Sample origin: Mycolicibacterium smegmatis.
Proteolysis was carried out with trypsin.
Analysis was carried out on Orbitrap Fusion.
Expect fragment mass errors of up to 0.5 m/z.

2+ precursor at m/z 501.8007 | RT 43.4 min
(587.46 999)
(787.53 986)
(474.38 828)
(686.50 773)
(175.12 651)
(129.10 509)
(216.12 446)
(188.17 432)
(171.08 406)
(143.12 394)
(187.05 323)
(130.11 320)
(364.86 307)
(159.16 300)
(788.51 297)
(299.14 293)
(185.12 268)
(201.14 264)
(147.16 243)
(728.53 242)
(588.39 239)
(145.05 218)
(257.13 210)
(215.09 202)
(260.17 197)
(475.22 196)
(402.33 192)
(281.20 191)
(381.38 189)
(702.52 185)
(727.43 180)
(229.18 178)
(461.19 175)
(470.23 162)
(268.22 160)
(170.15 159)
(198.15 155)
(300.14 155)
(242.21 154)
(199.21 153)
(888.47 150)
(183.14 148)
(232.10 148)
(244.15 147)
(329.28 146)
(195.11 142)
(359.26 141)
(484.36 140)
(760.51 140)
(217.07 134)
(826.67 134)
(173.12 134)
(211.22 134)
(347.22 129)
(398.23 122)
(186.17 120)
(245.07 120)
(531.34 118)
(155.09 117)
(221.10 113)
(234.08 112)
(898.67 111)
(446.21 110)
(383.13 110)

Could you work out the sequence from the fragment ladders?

In neutral form, the 2+ precursor at m/z 501.8007 has a mass of 1001.587 Da.

y ions: C-terminus first, starting mass water plus a proton (19.018):
y1 175.12: +156.10 = R
y 474.38: +299.26 = a gap consistent with L/I + W
y 587.46: +113.08 = L/I
y 686.50: +99.04 = V
y 787.53: +101.03 = T
y 888.47: +100.94 = T
Interval from the last y ion to the full peptide (MH+): 114.12 = N

These steps get as far as NTTVL{299.26}R, leaving the gaps open. Read L as L or I.

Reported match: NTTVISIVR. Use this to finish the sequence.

Gap 299.26 -> SIV (299.185)
Total: 1001.587 Da calculated, 1001.587 Da from the precursor.

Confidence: 0.99
Peak annotations: 587.46: y5, 787.53: y7, 474.38: y4, 686.50: y6, 175.12: y1, 216.12: b2, 188.17: a2, 788.51: y7 M+1, 299.14: b3-H2O, 588.39: y5 M+1, 475.22: y4 M+1, 198.15: b2-H2O, 888.47: y8, 398.23: b4-H2O